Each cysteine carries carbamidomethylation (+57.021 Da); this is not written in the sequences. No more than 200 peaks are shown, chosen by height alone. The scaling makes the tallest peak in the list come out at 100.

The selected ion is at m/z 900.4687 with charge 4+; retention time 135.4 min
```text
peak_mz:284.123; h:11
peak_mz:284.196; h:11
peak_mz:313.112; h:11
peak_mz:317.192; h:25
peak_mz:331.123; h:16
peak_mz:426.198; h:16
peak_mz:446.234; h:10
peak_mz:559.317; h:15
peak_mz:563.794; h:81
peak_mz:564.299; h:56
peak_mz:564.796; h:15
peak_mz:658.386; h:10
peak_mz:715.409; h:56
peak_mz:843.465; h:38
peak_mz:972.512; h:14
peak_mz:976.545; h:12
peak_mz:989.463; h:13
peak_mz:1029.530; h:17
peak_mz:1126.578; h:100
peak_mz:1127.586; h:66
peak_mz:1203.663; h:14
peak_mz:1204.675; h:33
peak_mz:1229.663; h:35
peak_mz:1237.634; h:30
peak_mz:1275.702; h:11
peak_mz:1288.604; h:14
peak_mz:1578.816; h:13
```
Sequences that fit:
- NESLIDELKEALADVDHKPEIIPGEQGVIEAAR - probable, 90%
Modifications: none
Molecular formula: C156H256N42O55
Monoisotopic mass: 3597.8526 Da
Precursor mass error: -1.9 ppm
Matched intensity: 75%
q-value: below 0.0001
Stretches of unproven order: N1-S3, L4-I22, A31-R33
Peak labels:
1126.578  y11
563.794  y11++
1127.586  y11 M+1
715.409  y7
564.299  y11++ M+1
843.465  y8
317.192  y3
1029.530  y10
426.198  b4-H2O
331.123  b3
559.317  y5
564.796  y11++ M+2
972.512  y9
313.112  b3-H2O
284.123  internal PGE
658.386  y6
446.234  y4

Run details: Species of origin: Glycine max. Sample details: material: leaf; setting: growth chamber, vermiculite; time: 28 days after planting. Proteolysis was carried out with trypsin. Instrument for these spectra: Q Exactive HF.